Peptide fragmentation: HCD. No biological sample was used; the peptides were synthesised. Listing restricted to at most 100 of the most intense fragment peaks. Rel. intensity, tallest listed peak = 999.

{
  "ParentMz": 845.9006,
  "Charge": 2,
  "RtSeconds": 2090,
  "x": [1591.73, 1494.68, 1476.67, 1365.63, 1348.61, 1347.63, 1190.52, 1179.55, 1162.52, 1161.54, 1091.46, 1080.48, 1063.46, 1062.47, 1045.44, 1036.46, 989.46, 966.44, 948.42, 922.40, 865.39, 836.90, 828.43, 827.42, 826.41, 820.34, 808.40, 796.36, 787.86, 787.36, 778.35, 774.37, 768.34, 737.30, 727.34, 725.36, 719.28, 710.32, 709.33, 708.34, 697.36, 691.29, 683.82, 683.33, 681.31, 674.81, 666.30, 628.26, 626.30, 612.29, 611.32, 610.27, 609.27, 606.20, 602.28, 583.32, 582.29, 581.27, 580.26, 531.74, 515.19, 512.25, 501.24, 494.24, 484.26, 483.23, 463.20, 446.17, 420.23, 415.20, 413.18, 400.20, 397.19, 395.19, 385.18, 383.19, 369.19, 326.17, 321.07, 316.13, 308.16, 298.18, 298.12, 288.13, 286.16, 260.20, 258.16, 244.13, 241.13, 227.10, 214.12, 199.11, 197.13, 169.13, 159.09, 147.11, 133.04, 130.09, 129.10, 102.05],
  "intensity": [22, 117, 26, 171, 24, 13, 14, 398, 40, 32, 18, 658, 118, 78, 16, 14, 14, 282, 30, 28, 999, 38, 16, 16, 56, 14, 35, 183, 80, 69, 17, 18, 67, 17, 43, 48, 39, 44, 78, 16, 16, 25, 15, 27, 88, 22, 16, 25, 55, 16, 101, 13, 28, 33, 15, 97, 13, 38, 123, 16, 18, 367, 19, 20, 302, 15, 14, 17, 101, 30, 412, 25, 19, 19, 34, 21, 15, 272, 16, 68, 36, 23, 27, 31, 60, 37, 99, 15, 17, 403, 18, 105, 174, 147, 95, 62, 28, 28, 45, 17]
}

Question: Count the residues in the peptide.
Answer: The peptide has 14 residues.

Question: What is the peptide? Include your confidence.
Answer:
1. VPEWVNTPSTC[+57.0215]C[+57.0215]LK 99%

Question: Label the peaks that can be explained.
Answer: 865.39 y7 | 1080.48 y9 | 413.18 int PEW | 227.10 int PE | 1179.55 y10 | 512.25 b4 | 484.26 a4 | 966.44 y8 | 326.17 b3 | 796.36 y13^2 | 197.13 b2 | 1365.63 y11 | 169.13 a2 | 580.26 y4 | 1063.46 y9-17 | 1494.68 y12 | 199.11 int TP | 420.23 y3 | 611.32 b5 | 258.16 int WV-28 | 583.32 a5 | 159.09 Imm-W | 681.31 y5 | 787.86 y13-17^2 | 1062.47 y9-18 | 787.36 y13-18^2 | 316.13 int EW | 768.34 y6 | 147.11 y1 | 286.16 int WV | 826.41 b7 | 626.30 int PEWVN | 725.36 b6 | 129.10 y1-18 | 727.34 int PEWVNT | 1162.52 y10-17 | 719.28 int PSTC[+57.0215]C[+57.0215]L | 836.90 precursor-18^2 | 581.27 y10-18^2 | 260.20 y2 | 308.16 b3-18 | 808.40 b7-18 | 606.20 int PSTC[+57.0215]C[+57.0215] | 1161.54 y10-18 | 288.13 int EW-28 | 415.20 int EWV | 133.04 Imm-C(cam) | 130.09 y1-17 | 298.12 int EW-18 | 1476.67 y12-18 | 400.20 int WVN | 1348.61 y11-17 | 298.18 a3 | 674.81 y11-17^2 | 1591.73 y13 | 494.24 b4-18 | 397.19 int EWV-18 | 214.12 int VN | 102.05 Imm-E | 446.17 int PSTC[+57.0215] | 531.74 y9-18^2 | 321.07 int C[+57.0215]C[+57.0215] | 697.36 a6 | 708.34 b6-17 | 1347.63 y11-18